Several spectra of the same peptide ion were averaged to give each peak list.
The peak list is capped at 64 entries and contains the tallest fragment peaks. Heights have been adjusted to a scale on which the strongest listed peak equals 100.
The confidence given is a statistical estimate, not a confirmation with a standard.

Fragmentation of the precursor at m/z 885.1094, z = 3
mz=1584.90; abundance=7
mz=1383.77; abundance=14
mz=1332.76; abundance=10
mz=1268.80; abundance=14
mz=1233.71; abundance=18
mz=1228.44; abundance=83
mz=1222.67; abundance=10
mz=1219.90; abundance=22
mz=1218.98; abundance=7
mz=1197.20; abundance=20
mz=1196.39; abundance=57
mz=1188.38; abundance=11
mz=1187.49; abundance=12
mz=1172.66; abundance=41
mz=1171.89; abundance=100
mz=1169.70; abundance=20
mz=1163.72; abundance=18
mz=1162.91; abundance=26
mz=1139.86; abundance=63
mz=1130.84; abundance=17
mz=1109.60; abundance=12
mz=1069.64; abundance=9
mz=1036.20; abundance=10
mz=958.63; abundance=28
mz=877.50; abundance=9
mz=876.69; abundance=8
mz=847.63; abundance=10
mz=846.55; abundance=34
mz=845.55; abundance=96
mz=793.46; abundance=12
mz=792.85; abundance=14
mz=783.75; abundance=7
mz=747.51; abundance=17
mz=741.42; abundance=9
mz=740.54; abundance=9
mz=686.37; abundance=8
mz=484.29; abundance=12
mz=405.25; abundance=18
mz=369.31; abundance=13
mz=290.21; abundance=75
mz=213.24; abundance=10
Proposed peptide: VVIGSEDLAANHDVM(ox)QIVEVLDDR [probable]
Modifications: oxidation on M15
Assignments: 290.21 is y2; 369.31 is b4; 405.25 is y3; 792.85 is y13++; 845.55 is y7; 846.55 is y7 isotope; 876.69 is y15-H2O++; 958.63 is y8; 1069.64 is b11; 1171.89 is y21++; 1218.98 is y22-H2O++; 1228.44 is y22++; 1233.71 is y10; 1268.80 is y23-H2O++; 1332.76 is y11; 1584.90 is y13

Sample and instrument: Derived from Zea mays. Fragmentation technique: HCD. The fragment scans are low resolution (about ±0.5 m/z).